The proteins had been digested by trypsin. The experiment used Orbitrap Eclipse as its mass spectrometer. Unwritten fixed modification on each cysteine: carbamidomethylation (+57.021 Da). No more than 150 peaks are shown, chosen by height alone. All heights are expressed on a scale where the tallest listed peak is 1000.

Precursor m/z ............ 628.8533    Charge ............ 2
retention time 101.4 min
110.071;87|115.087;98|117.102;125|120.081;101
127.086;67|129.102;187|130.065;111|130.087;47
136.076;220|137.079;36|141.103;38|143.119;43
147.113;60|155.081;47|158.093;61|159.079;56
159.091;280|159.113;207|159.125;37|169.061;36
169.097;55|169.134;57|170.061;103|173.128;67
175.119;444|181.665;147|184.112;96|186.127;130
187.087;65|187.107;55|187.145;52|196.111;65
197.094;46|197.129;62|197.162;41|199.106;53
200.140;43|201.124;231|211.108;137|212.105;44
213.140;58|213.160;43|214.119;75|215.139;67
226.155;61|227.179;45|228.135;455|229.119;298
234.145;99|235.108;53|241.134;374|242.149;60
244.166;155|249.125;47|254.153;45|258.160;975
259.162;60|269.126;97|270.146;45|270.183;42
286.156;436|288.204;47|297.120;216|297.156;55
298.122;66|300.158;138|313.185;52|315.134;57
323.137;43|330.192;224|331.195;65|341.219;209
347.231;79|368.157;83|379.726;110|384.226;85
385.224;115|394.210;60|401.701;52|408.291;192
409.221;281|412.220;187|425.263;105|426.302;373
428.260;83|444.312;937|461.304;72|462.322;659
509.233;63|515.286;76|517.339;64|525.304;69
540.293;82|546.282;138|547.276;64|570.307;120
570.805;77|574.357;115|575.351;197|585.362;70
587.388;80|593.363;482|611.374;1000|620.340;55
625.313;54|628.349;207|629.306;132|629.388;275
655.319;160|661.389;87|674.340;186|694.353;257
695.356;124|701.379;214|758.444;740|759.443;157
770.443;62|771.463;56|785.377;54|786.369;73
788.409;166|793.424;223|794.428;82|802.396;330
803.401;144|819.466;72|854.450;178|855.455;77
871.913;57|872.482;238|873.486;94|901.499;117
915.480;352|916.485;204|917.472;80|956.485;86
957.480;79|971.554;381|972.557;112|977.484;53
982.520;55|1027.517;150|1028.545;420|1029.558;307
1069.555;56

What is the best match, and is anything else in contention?
1) WVVNPSGGLISK (99%)

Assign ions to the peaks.
y1+ 147.113, y2+ 234.145, y3+ 347.231, y5+ 517.339, y6+ 574.357, y7+ 661.389, y8+ 758.444, y8++ 379.726, y9+ 872.482, y10+ 971.554, b2+ 286.156, b3+ 385.224, y1-H2O+ 129.102, y1-NH3+ 130.087, a2+ 258.160, precursor-NH3++ 620.340, GGL internal 228.135, GGLI internal 341.219, PSGGL internal 412.220, PSGGLI internal 525.304, imm(W) 159.091, a2+ isotope 259.162, y8+ isotope 759.443, y9+ isotope 873.486, y10+ isotope 972.557
Likely also present: VEAYVGLDSFR (2+, m/z 628.32): y1+ 175.119, b2+ 229.119, b3+ 300.158, y3+ 409.221, y6+ 694.353, y7+ 793.424, y8+ 956.485, y9+ 1027.517